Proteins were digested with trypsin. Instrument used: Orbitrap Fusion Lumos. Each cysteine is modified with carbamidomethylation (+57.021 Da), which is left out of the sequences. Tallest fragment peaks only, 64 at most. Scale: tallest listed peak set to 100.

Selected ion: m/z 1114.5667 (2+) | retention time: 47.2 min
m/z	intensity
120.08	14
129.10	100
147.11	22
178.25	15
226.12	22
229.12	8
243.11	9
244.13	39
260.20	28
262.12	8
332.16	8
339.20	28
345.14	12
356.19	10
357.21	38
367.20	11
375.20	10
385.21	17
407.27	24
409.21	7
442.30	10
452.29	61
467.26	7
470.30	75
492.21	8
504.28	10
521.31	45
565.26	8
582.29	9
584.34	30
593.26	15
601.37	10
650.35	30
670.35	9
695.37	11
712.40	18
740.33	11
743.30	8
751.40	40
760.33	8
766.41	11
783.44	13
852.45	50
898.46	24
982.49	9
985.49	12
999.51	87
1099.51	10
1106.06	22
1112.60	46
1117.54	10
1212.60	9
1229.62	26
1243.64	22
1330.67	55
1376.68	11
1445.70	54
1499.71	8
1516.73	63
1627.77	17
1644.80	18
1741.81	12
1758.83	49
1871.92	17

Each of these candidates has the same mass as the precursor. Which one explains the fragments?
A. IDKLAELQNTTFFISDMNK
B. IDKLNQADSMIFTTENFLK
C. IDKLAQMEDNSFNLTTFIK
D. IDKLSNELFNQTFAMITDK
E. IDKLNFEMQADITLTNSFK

Candidate B.

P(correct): 0.99
Labelled peaks:
120.08 → Imm-F
129.10 → y1-H2O
147.11 → y1
229.12 → b2
243.11 → internal NQ
244.13 → internal DK
260.20 → y2
262.12 → internal NF
332.16 → internal SMI
339.20 → b3-H2O
345.14 → internal TEN
356.19 → internal LNQ
357.21 → b3
375.20 → internal NFL
407.27 → y3
442.30 → a4
452.29 → b4-H2O
470.30 → b4
492.21 → internal TENF
504.28 → y4-NH3
521.31 → y4
584.34 → b5
650.35 → y5
695.37 → b6-NH3
712.40 → b6
751.40 → y6
766.41 → b7-NH3
783.44 → b7
852.45 → y7
898.46 → b8
982.49 → y8-NH3
985.49 → b9
999.51 → y8
1099.51 → b10-NH3
1106.06 → precursor-NH3++
1112.60 → y9
1212.60 → b11-NH3
1229.62 → b11
1243.64 → y10
1330.67 → y11
1376.68 → b12
1445.70 → y12
1499.71 → y13-NH3
1516.73 → y13
1627.77 → y14-NH3
1644.80 → y14
1741.81 → y15-NH3
1758.83 → y15
1871.92 → y16